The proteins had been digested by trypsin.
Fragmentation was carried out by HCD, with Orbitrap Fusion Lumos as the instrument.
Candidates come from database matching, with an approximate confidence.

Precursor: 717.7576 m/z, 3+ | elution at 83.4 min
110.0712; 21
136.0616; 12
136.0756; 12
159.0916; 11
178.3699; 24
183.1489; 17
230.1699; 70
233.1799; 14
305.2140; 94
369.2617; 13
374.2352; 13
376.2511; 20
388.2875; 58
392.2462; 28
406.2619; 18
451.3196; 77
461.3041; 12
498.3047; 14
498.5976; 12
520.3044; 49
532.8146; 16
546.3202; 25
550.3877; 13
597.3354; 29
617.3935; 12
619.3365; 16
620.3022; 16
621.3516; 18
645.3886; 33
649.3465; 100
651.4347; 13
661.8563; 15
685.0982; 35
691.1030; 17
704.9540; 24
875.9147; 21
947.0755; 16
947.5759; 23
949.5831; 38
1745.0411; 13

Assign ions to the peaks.
305.2140 (intact tag); 406.2619 (b(1)); 451.3196 (y(1)); 546.3202 (b(3)-H3PO4); 550.3877 (y(2)); 645.3886 (b(4)-H3PO4); 651.4347 (y(3)); 685.0982 (precursor-H3PO4+++); 704.9540 (y(7)++)

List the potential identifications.
[+304.2071]-TAS[+79.9663]VPK[+304.2071]VETVK[+304.2071]
Reliability: 0.98

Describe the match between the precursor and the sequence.
The error is -1.1 ppm, given a calculated m/z of 717.7584.

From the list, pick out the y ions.
y1, y2, y3 and y7.

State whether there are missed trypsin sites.
The chain stayed uncut after K6, which makes 1.